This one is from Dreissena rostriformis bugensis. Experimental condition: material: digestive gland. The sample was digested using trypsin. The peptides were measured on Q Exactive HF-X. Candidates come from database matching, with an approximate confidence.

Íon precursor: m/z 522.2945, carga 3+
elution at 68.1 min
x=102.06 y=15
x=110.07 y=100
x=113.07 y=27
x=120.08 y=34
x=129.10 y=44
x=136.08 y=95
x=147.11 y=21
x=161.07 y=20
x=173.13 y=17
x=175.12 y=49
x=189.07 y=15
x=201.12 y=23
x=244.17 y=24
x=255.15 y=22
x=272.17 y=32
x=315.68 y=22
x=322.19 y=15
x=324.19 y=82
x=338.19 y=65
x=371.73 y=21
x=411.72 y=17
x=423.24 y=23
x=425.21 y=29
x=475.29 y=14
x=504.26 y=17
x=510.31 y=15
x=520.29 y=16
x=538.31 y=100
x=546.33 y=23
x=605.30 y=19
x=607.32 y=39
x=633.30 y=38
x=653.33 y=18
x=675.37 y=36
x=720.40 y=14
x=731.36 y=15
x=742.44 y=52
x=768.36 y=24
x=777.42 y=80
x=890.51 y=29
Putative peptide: RLPNGHLGISFTPR
Probability: 0.99
Error: -1.1 ppm
Bond coverage: 7 of 13
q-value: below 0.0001
From protein: Uncharacterized protein (DPMN_118122, A0A9D4JN80)
Precursor neutral mass: 1563.862 Da
Explained peaks: 110.07: H immonium; 120.08: F immonium; 173.13: int(IS-CO); 175.12: y1; 201.12: int(IS); 255.15: y2-NH3; 272.17: y2; 338.19: b6²⁺; 423.24: b8²⁺; 510.31: a5; 538.31: b5; 607.32: y5; 675.37: b6; 720.40: y6; 777.42: y7; 890.51: y8
Likely also present: TRDPYYDDLYSR (3+, m/z 521.91): 425.21: y3; 633.30: b5; 653.33: y5; 768.36: y6